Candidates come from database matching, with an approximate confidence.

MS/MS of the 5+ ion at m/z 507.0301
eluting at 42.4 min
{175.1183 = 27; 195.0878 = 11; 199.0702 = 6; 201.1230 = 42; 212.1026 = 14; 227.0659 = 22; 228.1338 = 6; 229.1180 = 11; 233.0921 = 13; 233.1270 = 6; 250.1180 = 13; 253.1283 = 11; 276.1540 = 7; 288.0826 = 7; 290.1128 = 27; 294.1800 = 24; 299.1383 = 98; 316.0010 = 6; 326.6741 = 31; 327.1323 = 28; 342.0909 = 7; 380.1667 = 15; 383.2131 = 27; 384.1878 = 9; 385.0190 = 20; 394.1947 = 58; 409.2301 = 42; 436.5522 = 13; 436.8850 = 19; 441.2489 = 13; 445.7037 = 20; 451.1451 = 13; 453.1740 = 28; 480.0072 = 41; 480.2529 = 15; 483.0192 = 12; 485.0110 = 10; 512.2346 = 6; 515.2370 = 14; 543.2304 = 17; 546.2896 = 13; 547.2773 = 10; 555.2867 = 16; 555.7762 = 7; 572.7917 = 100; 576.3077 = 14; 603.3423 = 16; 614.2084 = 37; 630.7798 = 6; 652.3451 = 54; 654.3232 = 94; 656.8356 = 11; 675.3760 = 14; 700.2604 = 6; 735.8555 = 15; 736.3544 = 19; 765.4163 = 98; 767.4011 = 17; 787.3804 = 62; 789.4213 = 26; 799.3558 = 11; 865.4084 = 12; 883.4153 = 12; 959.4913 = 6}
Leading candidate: YYDGDIGNYYYGQGHPMKPHR
Assignment confidence: 0.90
Formula: C115H155N31O33S | Theoretical neutral mass: 2530.1124 Da | From protein: Histone deacetylase 2 (HDAC2, Q92769) | Protein positions: 15-35 | Neutral mass: 2530.114 Da | Residues whose order the peaks leave open: D3-D5, I6-Y9, G12-Q13, G14-H15, P16-K18, P19-H20
Assigned peaks:
175.1183  y1
195.0878  int GH
201.1230  int DI-CO
229.1180  int DI
288.0826  int DGD
299.1383  a2
327.1323  b2
380.1667  int GQGH
383.2131  y6(2+)
409.2301  y3
436.5522  y11(3+)
436.8850  y11(3+) iso1
451.1451  int YDGD
480.2529  y8(2+)
572.7917  y10(2+)
614.2084  b5
654.3232  y11(2+)
735.8555  y12(2+)
736.3544  y12(2+) iso1
765.4163  y6
959.4913  y8

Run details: The origin of the sample is Homo sapiens. Sample conditions: strain: K562; treatment: none (nuclear proteome); extract: nuclear extract, FASP digest; method: label-free, SAX fractionation; fraction: SAX pH 4. Fragmented using HCD.